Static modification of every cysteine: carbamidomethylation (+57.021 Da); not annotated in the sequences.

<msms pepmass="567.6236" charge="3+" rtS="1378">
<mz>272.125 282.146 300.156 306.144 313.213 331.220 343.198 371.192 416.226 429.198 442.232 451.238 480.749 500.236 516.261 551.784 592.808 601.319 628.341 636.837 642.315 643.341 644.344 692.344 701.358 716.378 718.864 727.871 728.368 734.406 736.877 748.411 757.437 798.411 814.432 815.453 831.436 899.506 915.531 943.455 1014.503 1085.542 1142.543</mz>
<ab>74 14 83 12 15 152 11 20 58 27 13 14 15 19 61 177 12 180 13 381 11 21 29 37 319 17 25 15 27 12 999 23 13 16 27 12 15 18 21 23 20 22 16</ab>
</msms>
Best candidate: DIAEAVAAEGQSIDRR
Reliability: near certain
Modifications: none; Cleavages seen: 10 of 15; From protein: Large ribosomal subunit protein bL9 (rplI, Q1D289); Taxon: Myxococcus xanthus; Measured neutral mass: 1699.849 Da
Ions assigned: 272.125 -> int(AEA), 282.146 -> b3-H2O, 300.156 -> b3, 331.220 -> y2, 371.192 -> int(AEAV), 416.226 -> y7^2, 429.198 -> b4, 480.749 -> y8^2, 500.236 -> b5, 516.261 -> y9^2, 551.784 -> y10^2, 592.808 -> y11-NH3^2, 601.319 -> y11^2, 636.837 -> y12^2, 701.358 -> y13^2, 727.871 -> y14-H2O^2, 728.368 -> y14-NH3^2, 736.877 -> y14^2, 831.436 -> y7, 943.455 -> y8-NH3, 1014.503 -> y9-NH3, 1085.542 -> y10-NH3, 1142.543 -> b12

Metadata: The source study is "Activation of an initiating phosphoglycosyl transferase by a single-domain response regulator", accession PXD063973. organism=Myxococcus xanthus DK 1622. Sample conditions: strain: DK1622 background; material: cells. The proteins were cleaved with trypsin. MS/MS on Orbitrap Exploris 480, fragmentation by HCD.